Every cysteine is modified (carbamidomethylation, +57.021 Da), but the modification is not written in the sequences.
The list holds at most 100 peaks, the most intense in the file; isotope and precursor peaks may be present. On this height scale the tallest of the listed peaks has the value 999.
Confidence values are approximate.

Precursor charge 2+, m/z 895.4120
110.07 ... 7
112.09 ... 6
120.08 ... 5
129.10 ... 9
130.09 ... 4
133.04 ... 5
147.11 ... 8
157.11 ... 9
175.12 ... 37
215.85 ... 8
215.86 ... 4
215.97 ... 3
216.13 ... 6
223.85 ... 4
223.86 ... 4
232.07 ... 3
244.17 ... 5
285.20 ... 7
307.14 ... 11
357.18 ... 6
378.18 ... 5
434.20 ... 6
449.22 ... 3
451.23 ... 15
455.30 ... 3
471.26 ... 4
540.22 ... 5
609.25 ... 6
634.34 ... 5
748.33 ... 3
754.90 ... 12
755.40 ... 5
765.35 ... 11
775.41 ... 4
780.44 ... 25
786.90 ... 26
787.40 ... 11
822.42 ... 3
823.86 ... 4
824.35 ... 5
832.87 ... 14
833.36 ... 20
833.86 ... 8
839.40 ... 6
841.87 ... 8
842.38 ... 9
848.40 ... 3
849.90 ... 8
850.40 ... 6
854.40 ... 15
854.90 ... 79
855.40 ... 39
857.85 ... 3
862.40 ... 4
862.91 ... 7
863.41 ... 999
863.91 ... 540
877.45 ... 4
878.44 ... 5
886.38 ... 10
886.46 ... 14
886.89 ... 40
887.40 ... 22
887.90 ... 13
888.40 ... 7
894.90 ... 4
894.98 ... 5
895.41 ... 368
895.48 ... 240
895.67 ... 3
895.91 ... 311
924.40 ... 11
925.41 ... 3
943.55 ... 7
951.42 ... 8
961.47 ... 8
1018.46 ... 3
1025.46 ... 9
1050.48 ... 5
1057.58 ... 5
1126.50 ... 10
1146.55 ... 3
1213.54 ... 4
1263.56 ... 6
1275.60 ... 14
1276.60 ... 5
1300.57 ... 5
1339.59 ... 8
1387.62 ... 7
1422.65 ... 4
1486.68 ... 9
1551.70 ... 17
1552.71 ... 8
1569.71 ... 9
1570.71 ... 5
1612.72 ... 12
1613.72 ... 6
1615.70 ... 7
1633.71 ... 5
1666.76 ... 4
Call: RM(+15.99)VSSYVGENAEFER (60%) or another sequence or form (40%)
Observed mass: 1788.809 Da
Peaks accounted for: 175.12 is y1, 451.23 is y3, 765.35 is y6, 951.42 is y8, 1050.48 is y9, 1213.54 is y10, 1300.57 is y11, 1387.62 is y12, 1633.71 is y14, 839.40 is b7, 1025.46 is b9, 1339.59 is b12, 1486.68 is b13, 1615.70 is b14, 157.11 is y1-H2O, 434.20 is y3-NH3, 748.33 is y6-NH3, 1569.71 is y14-CH4SO, 775.41 is b7-CH4SO, 961.47 is b9-CH4SO, 1146.55 is b11-CH4SO, 1275.60 is b12-CH4SO, 1551.70 is b14-CH4SO, 863.41 is precursor-CH4SO 2+, 886.89 is precursor-NH3 2+, 112.09 is immonium R-NH3, 120.08 is immonium F, 863.91 is precursor-CH4SO 2+ isotope, 887.40 is precursor-NH3 2+ isotope, 887.90 is precursor-NH3 2+ 2nd isotope, 888.40 is precursor-NH3 2+ 3rd isotope, 1276.60 is b12-CH4SO isotope, 1552.71 is b14-CH4SO isotope, 1570.71 is y14-CH4SO isotope

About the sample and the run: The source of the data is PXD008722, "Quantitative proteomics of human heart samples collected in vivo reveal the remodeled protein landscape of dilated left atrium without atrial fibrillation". The biological source of the sample is Homo sapiens. Enzyme used for proteolysis: trypsin. The peptide ions were fragmented by HCD; the mass spectrometer was Q Exactive.